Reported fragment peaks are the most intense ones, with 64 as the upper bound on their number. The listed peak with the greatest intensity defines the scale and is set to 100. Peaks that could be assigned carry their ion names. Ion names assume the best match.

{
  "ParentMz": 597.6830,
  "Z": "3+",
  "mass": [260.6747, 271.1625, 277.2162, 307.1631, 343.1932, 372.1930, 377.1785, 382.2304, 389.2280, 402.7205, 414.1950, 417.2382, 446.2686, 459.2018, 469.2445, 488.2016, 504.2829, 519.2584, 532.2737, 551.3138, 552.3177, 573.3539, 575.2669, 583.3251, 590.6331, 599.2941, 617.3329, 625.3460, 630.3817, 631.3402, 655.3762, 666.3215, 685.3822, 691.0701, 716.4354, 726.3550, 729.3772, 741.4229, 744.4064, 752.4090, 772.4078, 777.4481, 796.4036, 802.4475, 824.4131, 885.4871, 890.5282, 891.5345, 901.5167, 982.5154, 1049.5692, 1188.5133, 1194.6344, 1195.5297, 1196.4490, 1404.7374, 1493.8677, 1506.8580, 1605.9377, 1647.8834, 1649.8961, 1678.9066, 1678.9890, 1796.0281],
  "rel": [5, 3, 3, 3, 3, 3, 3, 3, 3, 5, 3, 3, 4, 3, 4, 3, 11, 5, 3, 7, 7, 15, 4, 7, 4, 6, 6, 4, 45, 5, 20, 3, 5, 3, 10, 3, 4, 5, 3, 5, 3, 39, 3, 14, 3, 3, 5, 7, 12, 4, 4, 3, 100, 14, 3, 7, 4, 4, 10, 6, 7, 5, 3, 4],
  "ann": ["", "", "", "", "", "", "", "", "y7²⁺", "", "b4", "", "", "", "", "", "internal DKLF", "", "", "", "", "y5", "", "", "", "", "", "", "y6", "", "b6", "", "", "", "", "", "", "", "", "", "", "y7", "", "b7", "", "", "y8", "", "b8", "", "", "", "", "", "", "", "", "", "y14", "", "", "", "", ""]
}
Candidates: {"NAIDKLFVLFGAEILK": "99%"}
Mass error: -3.9 ppm
Explained intensity: 35%
From protein: Transaldolase (TALDO1, P37837)
Protein positions: 82-97
Species: Homo sapiens
Measured neutral mass: 1790.027 Da
Order taken from the database: N1-A2, I3-D4, K5-L6, A12-K16

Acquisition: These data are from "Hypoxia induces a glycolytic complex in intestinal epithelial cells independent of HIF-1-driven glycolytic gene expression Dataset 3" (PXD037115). Organism(s): Homo sapiens. Conditions of this sample: strain: Caco-2; material: cells. The digesting enzyme was trypsin. Data acquired on Q Exactive. Where isotope peaks gave a fragment's charge, it was converted to its singly charged m/z.